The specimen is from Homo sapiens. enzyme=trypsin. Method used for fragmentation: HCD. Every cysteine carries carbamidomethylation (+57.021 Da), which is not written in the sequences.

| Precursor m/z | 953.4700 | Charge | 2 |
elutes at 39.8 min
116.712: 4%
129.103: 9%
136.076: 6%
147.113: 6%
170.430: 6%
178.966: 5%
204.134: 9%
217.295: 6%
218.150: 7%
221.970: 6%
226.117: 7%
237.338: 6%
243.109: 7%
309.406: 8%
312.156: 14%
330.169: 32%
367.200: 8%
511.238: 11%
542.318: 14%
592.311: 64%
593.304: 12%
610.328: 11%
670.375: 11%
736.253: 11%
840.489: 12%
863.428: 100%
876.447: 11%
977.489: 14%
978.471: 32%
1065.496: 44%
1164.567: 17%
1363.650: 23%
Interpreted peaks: 147.11 [y1], 204.13 [y2], 367.20 [y3], 592.31 [y5], 863.43 [y8], 978.47 [y9], 1065.50 [y10], 1164.57 [y11], 1363.65 [y13], 330.17 [b3], 542.32 [b5], 670.38 [b6], 840.49 [b8], 129.10 [y1-H2O], 312.16 [b3-H2O], 136.08 [imm(Y)]
Matches: {"LSELVQAVSDPSSPQYGK as its M+1 isotope": 0.90}
Formula: C83H133N21O30
Monoisotopic mass: 1903.9527 Da
Organism: Homo sapiens